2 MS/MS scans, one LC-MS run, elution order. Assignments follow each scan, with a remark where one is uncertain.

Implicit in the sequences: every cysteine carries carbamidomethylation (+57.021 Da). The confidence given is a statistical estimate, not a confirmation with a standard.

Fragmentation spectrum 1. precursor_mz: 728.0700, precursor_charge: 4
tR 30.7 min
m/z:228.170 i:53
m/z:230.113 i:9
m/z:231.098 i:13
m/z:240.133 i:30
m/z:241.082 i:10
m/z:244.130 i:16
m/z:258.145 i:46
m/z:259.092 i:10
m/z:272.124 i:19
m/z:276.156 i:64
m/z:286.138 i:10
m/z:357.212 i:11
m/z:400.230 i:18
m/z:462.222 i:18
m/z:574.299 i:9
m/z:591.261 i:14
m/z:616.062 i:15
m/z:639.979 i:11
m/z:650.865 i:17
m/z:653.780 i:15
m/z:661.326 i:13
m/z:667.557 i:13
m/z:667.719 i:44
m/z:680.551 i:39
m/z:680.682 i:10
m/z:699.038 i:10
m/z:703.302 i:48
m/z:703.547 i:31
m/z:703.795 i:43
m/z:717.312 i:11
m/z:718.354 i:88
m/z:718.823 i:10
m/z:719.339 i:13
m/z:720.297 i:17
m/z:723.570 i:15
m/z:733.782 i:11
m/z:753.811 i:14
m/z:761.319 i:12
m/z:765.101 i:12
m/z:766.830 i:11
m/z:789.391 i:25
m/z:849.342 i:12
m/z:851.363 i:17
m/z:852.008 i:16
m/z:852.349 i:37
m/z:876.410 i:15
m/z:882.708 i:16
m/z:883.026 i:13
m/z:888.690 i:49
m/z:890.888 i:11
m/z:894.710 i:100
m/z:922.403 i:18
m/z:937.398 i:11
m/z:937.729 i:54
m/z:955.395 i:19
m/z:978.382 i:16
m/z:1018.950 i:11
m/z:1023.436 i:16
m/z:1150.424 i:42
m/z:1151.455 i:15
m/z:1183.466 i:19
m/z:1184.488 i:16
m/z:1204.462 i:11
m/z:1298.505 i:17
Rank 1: VKEEEEEKEEEKDKGDEEEEGEEK
Chance of being right: 99%
Alternatives: none in contention
Chemical formula: C117H185N29O57
Precursor error: +1.4 ppm
Explained intensity: 39%
Bonds covered: 12 of 23
Fragment ions: 276.156 [y2], 462.222 [y4], 591.261 [y5], 720.297 [y6], 849.342 [y7], 978.382 [y8], 1150.424 [y10], 761.319 [y13(2+)], 1018.950 [y17(2+)], 894.710 [y22(3+)], 937.398 [y23(3+)], 703.302 [y23(4+)], 228.170 [b2], 357.212 [b3], 258.145 [y2-H2O], 723.570 [parent-H2O(4+)], 703.547 [y23(4+)+i], 703.795 [y23(4+)+2i]

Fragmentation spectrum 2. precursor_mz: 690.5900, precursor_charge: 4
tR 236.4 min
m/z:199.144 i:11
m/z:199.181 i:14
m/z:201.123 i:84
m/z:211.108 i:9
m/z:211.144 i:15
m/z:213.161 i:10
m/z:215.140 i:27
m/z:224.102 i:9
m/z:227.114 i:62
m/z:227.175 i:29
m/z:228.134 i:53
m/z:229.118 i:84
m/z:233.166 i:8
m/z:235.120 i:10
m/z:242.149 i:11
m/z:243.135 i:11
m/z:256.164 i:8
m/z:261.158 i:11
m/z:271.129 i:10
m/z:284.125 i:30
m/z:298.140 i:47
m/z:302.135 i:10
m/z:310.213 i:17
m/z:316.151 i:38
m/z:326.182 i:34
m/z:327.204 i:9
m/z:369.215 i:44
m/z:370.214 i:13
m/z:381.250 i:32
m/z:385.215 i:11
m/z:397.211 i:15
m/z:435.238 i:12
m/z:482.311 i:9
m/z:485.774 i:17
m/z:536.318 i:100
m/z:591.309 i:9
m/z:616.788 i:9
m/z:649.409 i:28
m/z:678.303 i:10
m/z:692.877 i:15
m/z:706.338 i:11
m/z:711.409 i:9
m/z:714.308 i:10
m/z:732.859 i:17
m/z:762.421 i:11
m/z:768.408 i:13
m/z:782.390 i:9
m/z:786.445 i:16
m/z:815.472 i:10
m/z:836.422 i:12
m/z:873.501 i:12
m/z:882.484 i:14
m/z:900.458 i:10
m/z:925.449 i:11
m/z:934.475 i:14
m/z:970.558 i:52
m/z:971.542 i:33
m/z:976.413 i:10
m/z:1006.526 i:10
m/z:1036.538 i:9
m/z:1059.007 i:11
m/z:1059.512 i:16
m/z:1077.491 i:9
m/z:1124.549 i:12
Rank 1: LDSVVQWMEHFETWPSHLPIVAH via the M+1 peak
Chance of being right: 75%
Alternatives: LDSVVQ(deam)WMEHFETWPSHLPIVAH 15%
Fragment ions (top candidate): 227.114 [y2], 326.182 [y3], 536.318 [y5], 649.409 [y6], 873.501 [y8], 970.558 [y9], 485.774 [y9(2+)], 900.458 [y15(2+)], 1059.007 [y17(2+)], 706.338 [y17(3+)], 229.118 [b2], 316.151 [b3], 211.108 [b2-H2O], 298.140 [b3-H2O], 397.211 [b4-H2O], 678.303 [b11-NH3(2+)], 201.123 [a2], 199.144 [int. VV], 211.144 [int. LP], 213.161 [int. IV], 228.134 [int. VQ], 284.125 [int. DSV-H2O], 302.135 [int. DSV], 310.213 [int. PIV], 327.204 [int. VVQ], 381.250 [int. PIVA], 435.238 [int. PSHL], 1059.512 [y17(2+)+i]

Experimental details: The material is from Homo sapiens. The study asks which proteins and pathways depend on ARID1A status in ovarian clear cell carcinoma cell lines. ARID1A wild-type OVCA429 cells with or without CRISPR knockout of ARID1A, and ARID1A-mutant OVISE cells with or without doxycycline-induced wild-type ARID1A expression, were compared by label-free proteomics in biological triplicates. Conditions of this sample: strain: OVISE; material: cultured cells; genotype: ARID1A mutant with tet-inducible wild-type ARID1A; treatment: vehicle (DMSO); time: 96 h; medium: RPMI 1640 with 10% fetal calf serum. The fragmentation method was HCD.